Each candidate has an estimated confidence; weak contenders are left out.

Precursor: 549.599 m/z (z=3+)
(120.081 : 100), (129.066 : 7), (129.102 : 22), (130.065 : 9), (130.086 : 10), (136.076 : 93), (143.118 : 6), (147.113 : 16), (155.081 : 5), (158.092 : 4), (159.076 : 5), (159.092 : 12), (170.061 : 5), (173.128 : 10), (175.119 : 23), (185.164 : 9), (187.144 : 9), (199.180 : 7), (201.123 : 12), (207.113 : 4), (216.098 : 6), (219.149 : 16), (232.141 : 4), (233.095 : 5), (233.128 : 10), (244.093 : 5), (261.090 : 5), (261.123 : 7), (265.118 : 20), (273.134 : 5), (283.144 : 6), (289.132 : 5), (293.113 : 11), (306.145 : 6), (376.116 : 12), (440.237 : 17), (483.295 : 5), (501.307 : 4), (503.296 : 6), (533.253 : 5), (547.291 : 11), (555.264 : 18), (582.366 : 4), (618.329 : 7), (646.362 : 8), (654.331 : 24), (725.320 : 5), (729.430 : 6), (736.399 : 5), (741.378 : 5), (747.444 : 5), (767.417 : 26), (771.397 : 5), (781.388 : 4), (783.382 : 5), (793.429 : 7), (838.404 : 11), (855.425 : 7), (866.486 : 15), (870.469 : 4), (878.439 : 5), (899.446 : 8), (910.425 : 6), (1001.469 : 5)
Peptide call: YEMEDIVIVDGHAR (50%); else YEMEDLVIVDGHAR (50%)
The sequence fits with Ile and with Leu.
Measured neutral mass: 1645.775 Da
What each peak is (first sequence): 136.08 imm Y, 158.09 y1-17, 175.12 y1, 265.12 a2, 293.11 b2, 376.12 int. MED, 440.24 y4, 555.26 y5, 654.33 y6, 767.42 y7, 866.49 y8

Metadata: Digestion: trypsin. Note that the data were acquired on Q Exactive HF with HCD fragmentation.